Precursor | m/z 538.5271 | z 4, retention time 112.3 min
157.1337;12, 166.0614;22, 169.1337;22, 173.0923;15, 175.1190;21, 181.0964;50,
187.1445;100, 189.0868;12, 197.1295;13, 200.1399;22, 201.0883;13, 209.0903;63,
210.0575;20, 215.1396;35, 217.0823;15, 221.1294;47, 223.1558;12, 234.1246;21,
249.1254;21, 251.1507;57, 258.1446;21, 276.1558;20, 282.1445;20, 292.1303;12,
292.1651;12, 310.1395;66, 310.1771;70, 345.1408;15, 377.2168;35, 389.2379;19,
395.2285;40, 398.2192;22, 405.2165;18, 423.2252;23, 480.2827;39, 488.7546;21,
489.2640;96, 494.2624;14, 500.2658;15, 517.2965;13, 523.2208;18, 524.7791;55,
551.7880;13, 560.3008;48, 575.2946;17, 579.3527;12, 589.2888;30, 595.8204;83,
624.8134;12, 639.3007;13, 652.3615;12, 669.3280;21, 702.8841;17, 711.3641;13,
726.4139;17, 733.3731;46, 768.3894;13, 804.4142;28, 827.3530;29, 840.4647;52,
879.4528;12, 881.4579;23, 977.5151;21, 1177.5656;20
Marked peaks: 276.16 = y2, 389.24 = y3, 517.30 = y4, 733.37 = y6, 804.41 = y7, 251.15 = b2, 398.22 = b3, 1177.57 = b9, 589.29 = b9^2, 258.14 = y2-H2O, 223.16 = a2
Interpretation: IHFKPYFDEVAASEQLEK (confidence 0.90)
Explained intensity: 16% | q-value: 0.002 | From protein: Annexin (nex-3, Q27473) | Residues: 6-23 | Organism: Caenorhabditis elegans | Stretches of unproven order: I1-H2, K4-E9, V10-A11, S13-E14, E17-K18

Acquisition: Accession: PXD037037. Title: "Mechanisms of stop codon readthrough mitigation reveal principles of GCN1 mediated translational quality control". Species in the dataset: Caenorhabditis elegans and Homo sapiens. Proteins were proteolysed with trypsin. Run on Q Exactive HF, fragmented with HCD.